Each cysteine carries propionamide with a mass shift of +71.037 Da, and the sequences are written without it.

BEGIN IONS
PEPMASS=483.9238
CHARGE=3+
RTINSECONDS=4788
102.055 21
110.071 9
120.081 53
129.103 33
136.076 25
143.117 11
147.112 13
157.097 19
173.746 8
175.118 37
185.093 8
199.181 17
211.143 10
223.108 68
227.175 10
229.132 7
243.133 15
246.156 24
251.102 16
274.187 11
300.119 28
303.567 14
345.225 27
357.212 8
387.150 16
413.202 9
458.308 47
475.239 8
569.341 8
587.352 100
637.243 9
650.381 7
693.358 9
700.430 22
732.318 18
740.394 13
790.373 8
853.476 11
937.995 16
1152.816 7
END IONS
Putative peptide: SYSPSDLIELVAR
Certainty: high
Formula: C64H104N16O22
Precursor mass error: -1.1 ppm
Share of listed intensity explained: 69%
Protein: Elongator complex protein 3 (ELP3, Q2KJ61)
Protein positions: 339-351
Taxon: Bos taurus
Order not shown by the fragments: S1-Y2, S3-D6
Explained peaks: immonium E at 102.055; immonium Y at 136.076; SP-CO internal at 157.097; y_1 at 175.118; SP internal at 185.093; LI-CO internal at 199.181; a_2 at 223.108; LI internal at 227.175; y_2-NH3 at 229.132; IE internal at 243.133; y_2 at 246.156; b_2 at 251.102; PSD internal at 300.119; y_3 at 345.225; SPSD internal at 387.150; PSDL internal at 413.202; y_4 at 458.308; y_5-H2O at 569.341; y_5 at 587.352; b_6 at 637.243; y_6 at 700.430; b_7-H2O at 732.318

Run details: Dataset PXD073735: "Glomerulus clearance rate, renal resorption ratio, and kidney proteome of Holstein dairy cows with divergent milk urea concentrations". Species: Bos taurus. The sample: strain: German Holstein; material: kidney cortex and medulla; medium: total mixed ration, 15% crude protein. Proteins were subjected to digestion with trypsin. The spectra were recorded on Q Exactive HF.